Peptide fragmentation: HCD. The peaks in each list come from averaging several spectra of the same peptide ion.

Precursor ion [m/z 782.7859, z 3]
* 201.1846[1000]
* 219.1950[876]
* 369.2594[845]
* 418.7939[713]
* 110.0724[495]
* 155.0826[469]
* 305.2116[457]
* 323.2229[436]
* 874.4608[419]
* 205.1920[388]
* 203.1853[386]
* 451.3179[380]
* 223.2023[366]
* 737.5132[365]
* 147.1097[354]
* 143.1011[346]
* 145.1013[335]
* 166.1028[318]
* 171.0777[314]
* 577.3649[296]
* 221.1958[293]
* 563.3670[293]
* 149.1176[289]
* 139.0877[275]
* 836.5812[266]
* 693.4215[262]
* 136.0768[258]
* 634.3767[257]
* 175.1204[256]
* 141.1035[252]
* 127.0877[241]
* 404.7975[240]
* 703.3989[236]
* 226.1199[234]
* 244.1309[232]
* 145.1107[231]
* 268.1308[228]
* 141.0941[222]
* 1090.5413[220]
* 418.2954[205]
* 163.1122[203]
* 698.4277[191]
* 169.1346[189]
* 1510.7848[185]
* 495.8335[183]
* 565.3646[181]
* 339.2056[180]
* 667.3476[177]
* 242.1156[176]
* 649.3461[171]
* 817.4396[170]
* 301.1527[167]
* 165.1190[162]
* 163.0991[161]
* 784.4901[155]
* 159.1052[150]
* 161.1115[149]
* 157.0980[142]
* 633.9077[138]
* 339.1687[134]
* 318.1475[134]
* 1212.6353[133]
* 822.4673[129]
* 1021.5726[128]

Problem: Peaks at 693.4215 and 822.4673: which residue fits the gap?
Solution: A gap of 129.0458 fits glutamate (E), residue mass 129.0426.

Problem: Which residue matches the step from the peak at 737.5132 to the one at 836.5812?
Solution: Subtraction gives 99.0680, which matches the residue mass of valine (V) (99.0684).

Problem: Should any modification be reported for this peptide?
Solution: Yes, the following: an iTRAQ 8-plex tag on the N-terminus, an iTRAQ 8-plex tag on K1 and an iTRAQ 8-plex tag on K13.

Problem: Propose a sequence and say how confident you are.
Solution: (+304.21)-K(+304.21)VPGYLEEEGANK(+304.21) 99%

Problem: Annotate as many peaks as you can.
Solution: 451.3179 = y1 | 565.3646 = y2 | 693.4215 = y4 | 822.4673 = y5 | 1510.7848 = y11 | 737.5132 = b1 | 369.2594 = b1^2 | 836.5812 = b2 | 418.7939 = b2^2 | 495.8335 = b4^2 | 577.3649 = b5^2 | 633.9077 = b6^2 | 698.4277 = b7^2 | 318.1475 = internal PGY | 136.0768 = immonium Y | 305.2116 = intact tag